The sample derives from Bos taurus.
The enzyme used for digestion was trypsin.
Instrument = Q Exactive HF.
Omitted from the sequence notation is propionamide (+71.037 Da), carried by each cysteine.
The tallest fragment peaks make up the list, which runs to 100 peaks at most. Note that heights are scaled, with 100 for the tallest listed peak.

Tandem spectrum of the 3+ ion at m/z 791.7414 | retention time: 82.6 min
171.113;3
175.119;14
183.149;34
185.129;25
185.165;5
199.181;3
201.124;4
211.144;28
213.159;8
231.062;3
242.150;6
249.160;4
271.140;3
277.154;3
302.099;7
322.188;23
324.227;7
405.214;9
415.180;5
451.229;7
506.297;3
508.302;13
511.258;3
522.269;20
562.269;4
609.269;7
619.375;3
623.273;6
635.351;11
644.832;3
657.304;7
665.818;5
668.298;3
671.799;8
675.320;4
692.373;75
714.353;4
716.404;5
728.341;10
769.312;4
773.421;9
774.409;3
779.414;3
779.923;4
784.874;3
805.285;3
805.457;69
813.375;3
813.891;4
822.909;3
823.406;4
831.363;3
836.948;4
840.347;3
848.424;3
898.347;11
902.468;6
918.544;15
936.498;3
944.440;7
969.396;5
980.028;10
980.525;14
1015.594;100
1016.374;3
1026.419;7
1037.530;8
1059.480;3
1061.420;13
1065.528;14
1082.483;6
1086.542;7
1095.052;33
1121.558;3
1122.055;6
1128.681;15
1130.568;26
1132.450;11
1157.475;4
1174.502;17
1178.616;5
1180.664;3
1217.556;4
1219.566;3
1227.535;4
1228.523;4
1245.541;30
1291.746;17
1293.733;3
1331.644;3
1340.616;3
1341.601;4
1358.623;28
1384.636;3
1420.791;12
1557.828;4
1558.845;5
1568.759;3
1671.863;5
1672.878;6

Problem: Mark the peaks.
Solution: y1 (175.119), y2 (322.188), y3 (451.229), y4 (522.269), y5 (635.351), y6 (692.373), y7 (805.457), y8 (918.544), y9 (1015.594), y9^2 (508.302), y10 (1128.681), y11 (1291.746), y12 (1420.791), y13 (1557.828), y13^2 (779.414), y14 (1671.863), y16^2 (936.498), y17^2 (980.028), y18^2 (1037.530), y19^2 (1095.052), y20^2 (1130.568), b2 (185.129), b4 (415.180), b10 (1082.483), b11 (1245.541), b11^2 (623.273), b12 (1358.623), b13^2 (728.341), b14 (1568.759), b14^2 (784.874), y19-NH3^2 (1086.542), y20-H2O^2 (1121.558), y20-NH3^2 (1122.055), b11-H2O (1227.535), b11-NH3 (1228.523), b12-H2O (1340.616), b12-NH3 (1341.601), LG internal (171.113), LP-CO internal (183.149), SI internal (201.124), LP internal (211.144), N[Deamidated]D internal (231.062), GLA internal (242.150), YL-CO internal (249.160), YL internal (277.154), AN[Deamidated]D internal (302.099), LPI internal (324.227), y17^2 isotope (980.525), y14 isotope (1672.878)

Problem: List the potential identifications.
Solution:
* IAN[Deamidated]DSSINHEYLPILGLAEFR (confidence 0.98)

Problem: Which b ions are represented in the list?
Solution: b2, b4, b10, b11, b12, b13 and b14.

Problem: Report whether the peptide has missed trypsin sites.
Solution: Count: 0.

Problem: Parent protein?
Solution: Aspartate aminotransferase, cytoplasmic (GOT1, P33097), residues 61 to 81.

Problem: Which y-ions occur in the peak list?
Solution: y1, y2, y3, y4, y5, y6, y7, y8, y9, y10, y11, y12, y13, y14, y16, y17, y18, y19 and y20.